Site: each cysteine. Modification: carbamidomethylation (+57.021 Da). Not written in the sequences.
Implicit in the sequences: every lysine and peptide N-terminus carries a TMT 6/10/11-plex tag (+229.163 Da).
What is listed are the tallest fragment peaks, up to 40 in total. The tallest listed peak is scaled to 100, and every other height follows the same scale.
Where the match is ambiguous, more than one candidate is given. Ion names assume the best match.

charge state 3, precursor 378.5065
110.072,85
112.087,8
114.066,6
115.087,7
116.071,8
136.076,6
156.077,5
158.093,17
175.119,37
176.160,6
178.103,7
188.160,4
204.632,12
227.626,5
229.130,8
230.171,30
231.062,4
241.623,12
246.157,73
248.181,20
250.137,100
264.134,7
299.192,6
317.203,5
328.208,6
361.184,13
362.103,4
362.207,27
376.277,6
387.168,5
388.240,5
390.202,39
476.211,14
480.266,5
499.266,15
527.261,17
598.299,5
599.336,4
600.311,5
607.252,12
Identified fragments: y1 +R = 175.119 | y2 +A = 246.157 | y3 +D = 361.184 | y4 +D = 476.211 | y5 +M = 607.252 | b1 +C = 390.202 | b2 +H = 527.261 | b2²⁺ = 264.134 | b4²⁺ +MD = 387.168 | y1-NH3 = 158.093 | y2-NH3 = 229.130 | a1 = 362.207 | a2 = 499.266 | int DD = 231.062 | int MDD = 362.103 | H immonium = 110.072 | R-NH3 immonium = 112.087 | tag ion = 230.171
Leading candidate: CHMDDAR
Posterior probability: 99%
Other possibilities: none in contention
Modified residues: only the fixed ones
Molecular formula: C41[13C]4H73N14[15N]O15S2
Calculated monoisotopic mass: 1132.4957 Da
Cleavages seen: 6 of 6
Protein: Homocitrate synthase, mitochondrial (LYS21, Q12122)
Species: Saccharomyces cerevisiae
Measured neutral mass: 1132.498 Da
Order not fixed by the main ion series: none

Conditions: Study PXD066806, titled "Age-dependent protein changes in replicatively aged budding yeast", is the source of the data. The sample was prepared from Saccharomyces cerevisiae. Sample details: strain: BY4743 (diploid); material: isolated nuclei. The proteins had been digested by trypsin. The instrument used was Q Exactive.